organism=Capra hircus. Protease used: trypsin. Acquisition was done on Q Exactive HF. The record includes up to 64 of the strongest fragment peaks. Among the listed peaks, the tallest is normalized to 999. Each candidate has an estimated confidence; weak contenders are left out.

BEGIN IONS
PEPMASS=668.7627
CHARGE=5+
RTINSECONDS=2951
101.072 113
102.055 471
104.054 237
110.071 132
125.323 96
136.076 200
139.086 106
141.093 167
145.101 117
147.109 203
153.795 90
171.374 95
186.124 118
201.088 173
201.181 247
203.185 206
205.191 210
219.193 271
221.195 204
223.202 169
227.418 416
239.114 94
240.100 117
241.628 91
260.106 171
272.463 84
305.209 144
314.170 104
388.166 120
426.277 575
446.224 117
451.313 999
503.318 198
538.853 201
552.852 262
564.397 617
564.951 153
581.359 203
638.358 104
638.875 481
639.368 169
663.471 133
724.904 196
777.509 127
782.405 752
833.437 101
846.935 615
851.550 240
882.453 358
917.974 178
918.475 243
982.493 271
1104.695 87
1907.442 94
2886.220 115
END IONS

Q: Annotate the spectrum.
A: imm. Q (101.072); imm. E (102.055); imm. M (104.054); internal EA (201.088); internal MQ (260.106); internal AEL (314.170); internal MQQ (388.166); b2^2+ (426.277); y1 (451.313); b4^2+ (503.318); b5^2+ (552.852); y2 (564.397); b6^2+ (581.359); b7^2+ (638.875); y3 (663.471); b9^2+ (724.904); y4 (777.509); b10^2+ (782.405); b11^2+ (846.935); b2 (851.550); b12^2+ (882.453); b13^2+ (917.974); b13^2+ iso1 (918.475); b14^2+ (982.493); b5 (1104.695)

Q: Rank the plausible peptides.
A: (itraq8)-K(itraq8)NPGVGN(deam)GDDEAAELMQQVNVLK(itraq8)
How sure: 0.99

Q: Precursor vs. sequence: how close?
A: The m/z calculates to 668.7654, so the error is -4.1 ppm.

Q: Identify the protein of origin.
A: Microtubule-associated protein RP/EB family member 1 (MAPRE1, A0A452FST7), residues 182 to 204.

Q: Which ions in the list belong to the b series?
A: b2, b4, b5, b6, b7, b9, b10, b11, b12, b13 and b14.